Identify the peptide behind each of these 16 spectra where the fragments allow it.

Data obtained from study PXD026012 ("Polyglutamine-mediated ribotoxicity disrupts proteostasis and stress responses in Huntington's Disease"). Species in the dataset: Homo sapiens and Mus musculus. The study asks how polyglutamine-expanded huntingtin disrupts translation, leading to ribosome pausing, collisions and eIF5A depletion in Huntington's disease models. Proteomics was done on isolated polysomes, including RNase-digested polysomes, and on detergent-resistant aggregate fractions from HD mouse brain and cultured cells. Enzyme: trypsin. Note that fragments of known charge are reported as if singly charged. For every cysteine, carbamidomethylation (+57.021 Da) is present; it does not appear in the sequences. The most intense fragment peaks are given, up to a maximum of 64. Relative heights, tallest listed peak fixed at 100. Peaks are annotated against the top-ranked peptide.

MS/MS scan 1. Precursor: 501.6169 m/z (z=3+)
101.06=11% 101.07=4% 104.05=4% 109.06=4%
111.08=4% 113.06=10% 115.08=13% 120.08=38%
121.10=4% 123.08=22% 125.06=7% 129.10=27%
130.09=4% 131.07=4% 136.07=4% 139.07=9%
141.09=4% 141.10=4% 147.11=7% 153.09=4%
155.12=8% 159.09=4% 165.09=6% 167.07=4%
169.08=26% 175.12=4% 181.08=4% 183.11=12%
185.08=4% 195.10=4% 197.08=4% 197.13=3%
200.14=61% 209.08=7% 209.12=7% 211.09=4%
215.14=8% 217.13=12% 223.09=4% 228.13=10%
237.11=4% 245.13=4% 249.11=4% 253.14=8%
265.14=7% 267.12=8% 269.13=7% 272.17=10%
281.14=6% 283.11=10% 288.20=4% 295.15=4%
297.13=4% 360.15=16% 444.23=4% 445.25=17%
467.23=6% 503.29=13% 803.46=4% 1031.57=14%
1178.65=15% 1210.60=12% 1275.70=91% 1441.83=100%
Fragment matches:
  101.07 immonium Q
  120.08 immonium F
  129.10 y1-H2O
  130.09 y1-NH3
  147.11 y1
  159.09 immonium W
  200.14 a2
  228.13 b2
  360.15 int(PFD)
  803.46 y6
  1031.57 y8
  1178.65 y9
  1275.70 y10
Best match: NLPFDLTWQKLK
Confidence: 90%
Intensity explained: 39%; Precursor neutral mass: 1501.829 Da

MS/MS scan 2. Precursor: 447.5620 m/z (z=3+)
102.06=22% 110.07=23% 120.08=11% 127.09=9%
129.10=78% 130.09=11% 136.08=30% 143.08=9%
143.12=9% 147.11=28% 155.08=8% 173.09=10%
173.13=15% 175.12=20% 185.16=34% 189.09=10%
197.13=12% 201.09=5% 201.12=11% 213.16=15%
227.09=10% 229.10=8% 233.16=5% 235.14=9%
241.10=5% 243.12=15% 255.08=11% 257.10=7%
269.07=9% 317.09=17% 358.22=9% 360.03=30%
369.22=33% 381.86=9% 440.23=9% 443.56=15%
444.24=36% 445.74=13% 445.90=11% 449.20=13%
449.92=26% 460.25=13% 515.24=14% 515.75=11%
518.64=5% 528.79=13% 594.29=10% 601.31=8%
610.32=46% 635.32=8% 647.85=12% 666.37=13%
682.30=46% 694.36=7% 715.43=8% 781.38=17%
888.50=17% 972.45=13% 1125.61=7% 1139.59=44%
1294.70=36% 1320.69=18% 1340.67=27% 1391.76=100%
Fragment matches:
  102.06 immonium E
  110.07 immonium H
  136.08 immonium Y
  173.09 a2
  175.12 y1
  201.09 b2
  369.22 y3
  635.32 y10++
  666.37 a6
  694.36 b6
  972.45 b8
  1340.67 precursor
Best match: AEVRTHYDPPR
Confidence: 90%
Intensity explained: 18%; Precursor neutral mass: 1339.664 Da

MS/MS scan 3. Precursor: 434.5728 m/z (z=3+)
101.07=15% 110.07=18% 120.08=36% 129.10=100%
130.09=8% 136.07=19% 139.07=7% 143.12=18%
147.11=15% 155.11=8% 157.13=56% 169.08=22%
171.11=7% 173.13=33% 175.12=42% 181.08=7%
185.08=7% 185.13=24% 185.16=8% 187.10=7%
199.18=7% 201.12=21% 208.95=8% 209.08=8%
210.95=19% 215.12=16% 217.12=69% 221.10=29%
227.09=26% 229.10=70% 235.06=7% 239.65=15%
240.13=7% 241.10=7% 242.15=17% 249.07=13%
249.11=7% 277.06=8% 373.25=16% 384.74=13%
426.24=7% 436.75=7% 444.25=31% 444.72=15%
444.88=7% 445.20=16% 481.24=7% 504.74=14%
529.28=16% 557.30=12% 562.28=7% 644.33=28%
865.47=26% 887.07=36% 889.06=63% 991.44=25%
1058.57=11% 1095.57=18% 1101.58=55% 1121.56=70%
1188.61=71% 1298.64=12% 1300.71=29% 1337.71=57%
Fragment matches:
  173.13 a2
  175.12 y1
  201.12 b2
  557.30 y5
  644.33 y6
  1101.58 y10
  1188.61 y11
Best match: LSSLEKSSPTPR
Confidence: 90%
Intensity explained: 18%; Precursor neutral mass: 1300.697 Da

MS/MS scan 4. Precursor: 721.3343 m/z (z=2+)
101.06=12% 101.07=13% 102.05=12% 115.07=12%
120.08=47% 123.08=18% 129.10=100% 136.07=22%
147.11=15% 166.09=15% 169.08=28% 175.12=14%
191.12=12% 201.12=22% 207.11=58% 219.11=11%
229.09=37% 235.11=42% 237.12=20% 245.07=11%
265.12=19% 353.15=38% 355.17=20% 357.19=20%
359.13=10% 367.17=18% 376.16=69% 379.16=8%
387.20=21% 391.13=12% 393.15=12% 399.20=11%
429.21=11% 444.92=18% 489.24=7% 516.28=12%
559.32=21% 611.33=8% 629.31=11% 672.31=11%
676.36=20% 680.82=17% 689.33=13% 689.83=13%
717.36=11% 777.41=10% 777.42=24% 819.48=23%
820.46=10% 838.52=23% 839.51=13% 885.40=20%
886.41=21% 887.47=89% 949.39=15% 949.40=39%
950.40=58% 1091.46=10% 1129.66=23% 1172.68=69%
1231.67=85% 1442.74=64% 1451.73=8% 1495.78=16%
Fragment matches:
  102.05 immonium E
  120.08 immonium F
  201.12 y2-CH4SO
  207.11 a2
  235.11 b2
  265.12 y2
  379.16 y3
  429.21 y4-CH4SO
  676.36 b6
  1091.46 y10-NH3
Best match: SFVDKVGESNNM(ox)V
Confidence: 90%
Intensity explained: 16%; Precursor neutral mass: 1440.654 Da

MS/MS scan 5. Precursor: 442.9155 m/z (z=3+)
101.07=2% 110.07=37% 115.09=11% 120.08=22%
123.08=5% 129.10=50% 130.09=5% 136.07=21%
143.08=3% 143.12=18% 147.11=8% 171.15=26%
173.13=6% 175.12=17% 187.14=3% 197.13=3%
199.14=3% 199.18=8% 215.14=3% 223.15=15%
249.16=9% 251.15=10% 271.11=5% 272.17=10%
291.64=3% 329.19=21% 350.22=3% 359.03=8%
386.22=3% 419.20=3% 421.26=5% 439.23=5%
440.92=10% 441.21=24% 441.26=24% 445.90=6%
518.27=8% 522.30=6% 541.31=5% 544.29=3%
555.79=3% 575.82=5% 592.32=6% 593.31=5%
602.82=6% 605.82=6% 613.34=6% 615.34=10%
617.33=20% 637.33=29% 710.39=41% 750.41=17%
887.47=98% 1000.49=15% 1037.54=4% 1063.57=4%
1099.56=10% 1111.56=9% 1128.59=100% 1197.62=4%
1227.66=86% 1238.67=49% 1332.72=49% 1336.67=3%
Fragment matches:
  120.08 immonium F
  129.10 y1-H2O
  130.09 y1-NH3
  136.07 immonium Y
  147.11 y1
  171.15 a2
  199.14 b2
  419.20 int(FRD)
  439.23 b7++
  518.27 int(VFRD)
  555.79 y8-H2O++
  605.82 y9-NH3++
  613.34 y4
  617.33 b5
  710.39 y5
  1111.56 y8-NH3
  1128.59 y8
  1227.66 y9
Best match: VVFRDPYRFK
Confidence: 99%
Intensity explained: 41%; Precursor neutral mass: 1325.725 Da

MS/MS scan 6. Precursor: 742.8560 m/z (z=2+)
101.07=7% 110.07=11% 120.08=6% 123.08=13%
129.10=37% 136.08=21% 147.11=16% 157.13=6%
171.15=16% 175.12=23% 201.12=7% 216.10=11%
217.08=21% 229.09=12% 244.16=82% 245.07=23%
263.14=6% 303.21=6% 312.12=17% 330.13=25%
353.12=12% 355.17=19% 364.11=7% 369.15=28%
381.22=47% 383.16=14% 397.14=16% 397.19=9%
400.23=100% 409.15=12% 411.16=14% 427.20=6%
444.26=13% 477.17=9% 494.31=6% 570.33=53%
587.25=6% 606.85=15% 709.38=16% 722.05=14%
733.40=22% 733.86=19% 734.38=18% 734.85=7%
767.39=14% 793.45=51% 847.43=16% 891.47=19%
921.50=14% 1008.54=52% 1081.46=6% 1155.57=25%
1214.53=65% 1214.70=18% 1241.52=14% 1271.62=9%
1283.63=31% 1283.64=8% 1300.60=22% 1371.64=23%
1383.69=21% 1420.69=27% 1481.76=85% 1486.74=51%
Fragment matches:
  101.07 immonium Q
  110.07 immonium H
  129.10 y1-H2O
  147.11 y1
  244.16 y2
  312.12 b3-H2O
  330.13 b3
  364.11 int(TDM(ox))
  381.22 y3
  477.17 b4
  494.31 y4
  733.86 precursor-H2O++
  793.45 y7
  921.50 y8
  1008.54 y9
  1155.57 y10
  1241.52 b11
  1371.64 y12
Best match: (ac)-ATDM(ox)SQGELIHPK
Confidence: 99%
Intensity explained: 32%; Precursor neutral mass: 1483.697 Da

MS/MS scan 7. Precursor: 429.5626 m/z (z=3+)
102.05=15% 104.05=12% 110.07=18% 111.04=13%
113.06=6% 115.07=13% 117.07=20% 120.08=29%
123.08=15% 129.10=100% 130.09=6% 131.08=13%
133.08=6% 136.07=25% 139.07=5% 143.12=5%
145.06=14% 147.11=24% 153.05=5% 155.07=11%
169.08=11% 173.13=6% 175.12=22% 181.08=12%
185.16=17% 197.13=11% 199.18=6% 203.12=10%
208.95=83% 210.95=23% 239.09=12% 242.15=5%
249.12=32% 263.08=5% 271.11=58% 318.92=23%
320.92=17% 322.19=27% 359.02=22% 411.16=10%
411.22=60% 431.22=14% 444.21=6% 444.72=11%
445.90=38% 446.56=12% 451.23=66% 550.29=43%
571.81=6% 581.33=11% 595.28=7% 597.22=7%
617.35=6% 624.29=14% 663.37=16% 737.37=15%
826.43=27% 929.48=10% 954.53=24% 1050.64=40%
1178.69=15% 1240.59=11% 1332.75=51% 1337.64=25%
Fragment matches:
  102.05 immonium E
  117.07 a2
  120.08 immonium F
  136.07 immonium Y
  145.06 b2
  175.12 y1
  322.19 y2
  451.23 y3
  550.29 y4
  571.81 y9++
  624.29 b6
  663.37 y5
  737.37 b7
  826.43 y6
  954.53 y7
Best match: GSSTKYLVEFR
Confidence: 99%
Intensity explained: 28%; Precursor neutral mass: 1285.666 Da

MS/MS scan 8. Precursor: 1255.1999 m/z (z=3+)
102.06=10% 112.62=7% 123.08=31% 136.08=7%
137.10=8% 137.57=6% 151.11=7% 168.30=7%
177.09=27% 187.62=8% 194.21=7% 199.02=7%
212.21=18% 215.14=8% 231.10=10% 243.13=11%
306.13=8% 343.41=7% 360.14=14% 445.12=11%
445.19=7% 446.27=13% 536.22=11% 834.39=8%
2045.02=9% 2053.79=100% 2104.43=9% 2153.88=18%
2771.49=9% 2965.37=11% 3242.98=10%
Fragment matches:
  102.06 a1
  136.08 immonium Y
  177.09 y2
  215.14 a2
  231.10 int(ET)
  243.13 b2
  306.13 y3
  360.14 int(ETE)
  536.22 y5
  2053.79 b17
Best match: ELYDFAQEHLM(ox)DDDEGEVVEYVDDLLETEESA
Confidence: 60%
Precursor neutral mass: 3762.578 Da

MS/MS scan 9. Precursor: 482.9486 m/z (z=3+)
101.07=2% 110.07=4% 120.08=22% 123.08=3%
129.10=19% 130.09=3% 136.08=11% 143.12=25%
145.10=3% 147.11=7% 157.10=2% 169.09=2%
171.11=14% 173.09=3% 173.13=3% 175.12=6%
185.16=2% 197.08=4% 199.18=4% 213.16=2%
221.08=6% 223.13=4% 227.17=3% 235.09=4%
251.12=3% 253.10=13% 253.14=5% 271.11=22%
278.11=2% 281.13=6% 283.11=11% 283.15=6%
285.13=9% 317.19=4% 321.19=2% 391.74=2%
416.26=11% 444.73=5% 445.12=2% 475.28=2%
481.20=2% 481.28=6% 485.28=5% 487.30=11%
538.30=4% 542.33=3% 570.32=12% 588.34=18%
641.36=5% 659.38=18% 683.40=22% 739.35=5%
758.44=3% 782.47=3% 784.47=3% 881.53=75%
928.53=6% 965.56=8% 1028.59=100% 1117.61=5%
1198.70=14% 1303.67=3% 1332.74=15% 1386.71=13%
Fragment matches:
  101.07 immonium Q
  120.08 immonium F
  129.10 y1-H2O
  130.09 y1-NH3
  143.12 a2
  147.11 y1
  171.11 b2
  542.33 a6
  570.32 b6
  683.40 b7
Best match: VAQAVTLTVAQAFK
Confidence: 90%
Intensity explained: 21%; Precursor neutral mass: 1445.824 Da

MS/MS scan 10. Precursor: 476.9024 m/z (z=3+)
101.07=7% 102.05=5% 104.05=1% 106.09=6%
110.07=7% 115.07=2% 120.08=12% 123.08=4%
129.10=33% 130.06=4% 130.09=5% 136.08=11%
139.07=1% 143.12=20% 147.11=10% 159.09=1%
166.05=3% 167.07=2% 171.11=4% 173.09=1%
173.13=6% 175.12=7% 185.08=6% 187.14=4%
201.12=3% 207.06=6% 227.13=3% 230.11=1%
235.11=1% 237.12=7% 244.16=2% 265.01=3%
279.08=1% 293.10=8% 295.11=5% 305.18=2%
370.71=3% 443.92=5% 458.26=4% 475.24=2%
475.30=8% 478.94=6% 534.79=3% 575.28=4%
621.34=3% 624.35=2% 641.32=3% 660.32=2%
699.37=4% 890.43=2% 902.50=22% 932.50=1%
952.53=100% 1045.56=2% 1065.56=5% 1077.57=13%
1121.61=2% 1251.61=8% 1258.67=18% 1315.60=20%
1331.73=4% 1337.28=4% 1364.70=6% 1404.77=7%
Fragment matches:
  101.07 immonium Q
  102.05 immonium E
  104.05 immonium M
  136.08 immonium Y
  159.09 immonium W
  166.05 y1
  173.09 y2-CH4SO
  173.13 a2
  201.12 b2
  1251.61 y10-CH4SO
  1315.60 y10
Best match: ISREWTQKYAM(ox)
Confidence: 45%
Precursor neutral mass: 1427.685 Da

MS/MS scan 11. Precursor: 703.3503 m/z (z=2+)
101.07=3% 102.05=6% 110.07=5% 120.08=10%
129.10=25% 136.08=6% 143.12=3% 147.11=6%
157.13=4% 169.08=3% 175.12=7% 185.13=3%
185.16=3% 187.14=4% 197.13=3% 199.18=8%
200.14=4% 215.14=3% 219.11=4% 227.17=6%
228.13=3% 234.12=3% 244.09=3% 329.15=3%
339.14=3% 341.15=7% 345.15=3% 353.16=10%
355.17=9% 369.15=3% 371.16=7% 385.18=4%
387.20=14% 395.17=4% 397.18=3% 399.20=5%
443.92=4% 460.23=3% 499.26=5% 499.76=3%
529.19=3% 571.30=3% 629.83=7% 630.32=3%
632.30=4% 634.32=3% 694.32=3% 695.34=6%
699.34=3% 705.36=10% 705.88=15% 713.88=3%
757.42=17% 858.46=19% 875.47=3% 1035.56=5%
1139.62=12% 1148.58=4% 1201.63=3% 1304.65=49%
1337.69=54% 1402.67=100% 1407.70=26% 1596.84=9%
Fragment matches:
  175.12 y1
  460.23 y4
  1304.65 y13
Best match: TALSMGLNGTMGPR
Confidence: 55%
Precursor neutral mass: 1404.686 Da

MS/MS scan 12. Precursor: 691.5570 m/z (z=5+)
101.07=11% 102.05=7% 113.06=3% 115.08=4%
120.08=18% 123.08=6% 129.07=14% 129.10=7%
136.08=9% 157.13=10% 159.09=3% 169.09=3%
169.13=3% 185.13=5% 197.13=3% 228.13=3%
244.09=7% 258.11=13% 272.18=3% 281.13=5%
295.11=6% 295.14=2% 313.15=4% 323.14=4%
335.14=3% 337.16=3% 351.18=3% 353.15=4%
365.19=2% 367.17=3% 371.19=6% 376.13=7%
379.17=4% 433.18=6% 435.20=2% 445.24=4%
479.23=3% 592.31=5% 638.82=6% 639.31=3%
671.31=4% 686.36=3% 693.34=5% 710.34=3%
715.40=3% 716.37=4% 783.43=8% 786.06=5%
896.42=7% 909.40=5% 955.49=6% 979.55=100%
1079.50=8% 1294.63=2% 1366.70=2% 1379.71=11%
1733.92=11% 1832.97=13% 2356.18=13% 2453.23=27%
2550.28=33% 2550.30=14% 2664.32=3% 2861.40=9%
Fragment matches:
  102.05 immonium E
  120.08 immonium F
  129.10 y1-H2O
  157.13 a2
  159.09 immonium W
  185.13 b2
  295.14 int(PTN-H2O)
  313.15 int(PTN)
  479.23 b4
  592.31 b5
  786.06 y19+++
  2356.18 y19
  2453.23 y20
  2550.30 y21
  2664.32 y22
Best match: AIFM(ox)IPTNPPPTFRKPELWSDDFTDFVKK
Confidence: 90%
Intensity explained: 24%; Precursor neutral mass: 3452.749 Da

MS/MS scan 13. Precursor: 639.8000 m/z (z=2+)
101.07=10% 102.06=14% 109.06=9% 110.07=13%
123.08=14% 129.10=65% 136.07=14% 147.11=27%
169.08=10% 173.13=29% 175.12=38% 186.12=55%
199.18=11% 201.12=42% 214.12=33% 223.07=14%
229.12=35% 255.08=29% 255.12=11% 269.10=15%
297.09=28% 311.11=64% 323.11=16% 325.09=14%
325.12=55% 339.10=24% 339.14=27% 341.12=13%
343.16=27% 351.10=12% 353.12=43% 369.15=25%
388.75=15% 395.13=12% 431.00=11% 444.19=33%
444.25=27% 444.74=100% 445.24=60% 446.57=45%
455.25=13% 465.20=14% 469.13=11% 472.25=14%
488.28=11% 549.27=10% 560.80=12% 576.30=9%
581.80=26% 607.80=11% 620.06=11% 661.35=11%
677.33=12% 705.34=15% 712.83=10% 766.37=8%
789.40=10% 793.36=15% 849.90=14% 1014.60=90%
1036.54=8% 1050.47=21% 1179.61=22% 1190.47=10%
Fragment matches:
  101.07 immonium Q
  102.06 immonium E
  175.12 y1
  201.12 a2
  229.12 b2
  343.16 b3
  607.80 precursor-CH4SO++
  661.35 y5
  789.40 y6
  1050.47 y8
Best match: VENM(ox)QQNMIR
Confidence: 85%
Intensity explained: 14%; Precursor neutral mass: 1277.585 Da

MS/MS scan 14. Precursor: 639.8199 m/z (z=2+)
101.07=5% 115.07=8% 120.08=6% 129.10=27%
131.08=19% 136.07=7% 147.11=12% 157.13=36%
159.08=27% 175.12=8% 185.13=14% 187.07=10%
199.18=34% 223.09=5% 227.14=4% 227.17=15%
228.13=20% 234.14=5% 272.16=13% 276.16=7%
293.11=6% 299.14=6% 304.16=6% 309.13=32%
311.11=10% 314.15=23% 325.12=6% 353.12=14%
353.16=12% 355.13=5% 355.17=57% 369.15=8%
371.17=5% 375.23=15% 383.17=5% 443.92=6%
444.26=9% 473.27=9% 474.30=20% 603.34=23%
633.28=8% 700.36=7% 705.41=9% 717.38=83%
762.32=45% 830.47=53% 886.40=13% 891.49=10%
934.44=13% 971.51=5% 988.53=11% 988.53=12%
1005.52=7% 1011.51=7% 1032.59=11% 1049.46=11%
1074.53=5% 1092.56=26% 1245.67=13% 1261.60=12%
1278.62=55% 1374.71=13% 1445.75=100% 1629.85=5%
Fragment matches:
  129.10 y1-H2O
  147.11 y1
  159.08 a2
  187.07 b2
  705.41 y6
  891.49 y7
  988.53 y8-NH3
  1005.52 y8
  1074.53 y9-H2O
  1092.56 y9
  1278.62 precursor
Best match: DASNWSTEKLK
Confidence: 90%
Intensity explained: 18%; Precursor neutral mass: 1277.625 Da

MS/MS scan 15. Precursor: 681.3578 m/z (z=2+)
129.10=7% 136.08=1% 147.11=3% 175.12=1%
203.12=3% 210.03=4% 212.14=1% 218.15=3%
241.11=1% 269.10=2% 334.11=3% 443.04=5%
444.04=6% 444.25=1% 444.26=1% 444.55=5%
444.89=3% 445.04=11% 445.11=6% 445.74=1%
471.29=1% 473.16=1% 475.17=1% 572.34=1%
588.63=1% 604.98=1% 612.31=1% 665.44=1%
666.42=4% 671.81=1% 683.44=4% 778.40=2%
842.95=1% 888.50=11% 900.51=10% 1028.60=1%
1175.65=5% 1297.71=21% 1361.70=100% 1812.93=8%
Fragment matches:
  129.10 y1-H2O
  147.11 y1
  218.15 y2
  334.11 b3
  471.29 y5
  572.34 y6
  900.51 y10
  1028.60 y11
  1175.65 y12
  1361.70 precursor
Best match: GEM(ox)KGSAITGPVAK
Confidence: 90%
Intensity explained: 55%; Precursor neutral mass: 1360.701 Da

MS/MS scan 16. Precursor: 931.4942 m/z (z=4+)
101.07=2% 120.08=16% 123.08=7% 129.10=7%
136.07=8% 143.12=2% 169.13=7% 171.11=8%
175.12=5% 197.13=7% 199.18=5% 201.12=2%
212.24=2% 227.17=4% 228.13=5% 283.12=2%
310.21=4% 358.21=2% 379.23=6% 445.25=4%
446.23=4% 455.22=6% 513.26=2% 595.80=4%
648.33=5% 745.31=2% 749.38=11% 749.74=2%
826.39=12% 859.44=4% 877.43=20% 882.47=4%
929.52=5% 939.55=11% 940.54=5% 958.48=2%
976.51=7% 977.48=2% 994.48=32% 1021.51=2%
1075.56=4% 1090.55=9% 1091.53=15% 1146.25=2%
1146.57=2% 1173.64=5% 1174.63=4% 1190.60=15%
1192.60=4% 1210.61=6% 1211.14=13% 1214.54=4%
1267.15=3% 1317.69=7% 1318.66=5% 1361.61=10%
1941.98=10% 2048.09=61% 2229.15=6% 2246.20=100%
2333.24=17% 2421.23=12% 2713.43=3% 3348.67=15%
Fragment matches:
  120.08 immonium F
  169.13 int(PV-CO)
  175.12 y1
  197.13 int(PV)
  199.18 a2
  201.12 int(LS)
  227.17 b2
  310.21 int(PVL)
  445.25 int(LSFP)
  826.39 b8
  939.55 y8
  994.48 b10
  1091.53 b11
  1190.60 b12
  2048.09 y18
  2229.15 y20-NH3
  2246.20 y20
  2333.24 y21
Best match: ILDPNSGEPAPVLSSPTPTDLSTFLSFPSPEKLLR
Confidence: 90%
Intensity explained: 56%; Precursor neutral mass: 3721.948 Da